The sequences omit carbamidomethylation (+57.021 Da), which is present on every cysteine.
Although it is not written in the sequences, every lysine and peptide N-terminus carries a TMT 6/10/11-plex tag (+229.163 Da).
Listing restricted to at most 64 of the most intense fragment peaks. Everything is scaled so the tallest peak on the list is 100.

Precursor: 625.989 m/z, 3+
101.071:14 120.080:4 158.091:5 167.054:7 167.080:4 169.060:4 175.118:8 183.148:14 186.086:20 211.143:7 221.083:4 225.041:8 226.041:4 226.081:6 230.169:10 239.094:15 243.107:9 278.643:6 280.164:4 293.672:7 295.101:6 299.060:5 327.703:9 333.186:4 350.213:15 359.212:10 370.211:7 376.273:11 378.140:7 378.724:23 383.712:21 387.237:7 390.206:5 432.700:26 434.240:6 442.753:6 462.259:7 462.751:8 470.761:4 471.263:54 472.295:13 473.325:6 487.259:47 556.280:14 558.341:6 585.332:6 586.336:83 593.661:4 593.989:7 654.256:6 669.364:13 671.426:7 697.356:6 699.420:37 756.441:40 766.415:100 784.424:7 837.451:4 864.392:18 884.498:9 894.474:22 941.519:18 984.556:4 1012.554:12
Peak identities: y_1 +R at 175.118, y_3 +GT at 333.186, y_4 +G at 390.206, y_5 +P at 487.259, y_6 +S(+79.97) at 654.256, y_8 +PI at 864.392, y_8^2 at 432.700, b_1 +E at 359.212, b_2 +L at 472.295, b_3 +N at 586.336, b_4 +L at 699.420, b_5 +G at 756.441, b_6 +Q at 884.498, b_7 +G at 941.519, b_8 +A at 1012.554, y_1-17 at 158.091, y_6-98 at 556.280, y_6-98^2 at 278.643, y_7-98 at 669.364, y_8-98 at 766.415, y_8-98^2 at 383.712, y_9-98 at 837.451, y_10-98 at 894.474, a_3 at 558.341, a_4 at 671.426, a_8 at 984.556, int(PI-28) at 183.148, int(GQ) at 186.086, int(PI) at 211.143, int(GQG) at 243.107, int(PIS(+79.97)) at 378.140, imm(Q) at 101.071, intact tag at 230.169
Hits:
1) ELNLGQGAPIS(+79.97)PGGTR (high, 99%)
Modified residues: phosphorylation on S11
Chemical formula: C74[13C]4H132N22[15N]O28P
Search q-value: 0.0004
Protein's organism: Danio rerio
Neutral mass: 1874.945 Da
Order not shown by the fragments: P9-I10, G14-T15

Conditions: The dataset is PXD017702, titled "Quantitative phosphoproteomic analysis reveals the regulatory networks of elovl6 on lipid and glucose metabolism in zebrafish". Organism(s): Danio rerio. Experimental condition: material: liver; extract: IMAC phosphopeptide enrichment; tmt mix: wild type and elovl6 knockout livers. Digested with trypsin. Measured on Q Exactive Plus (HCD).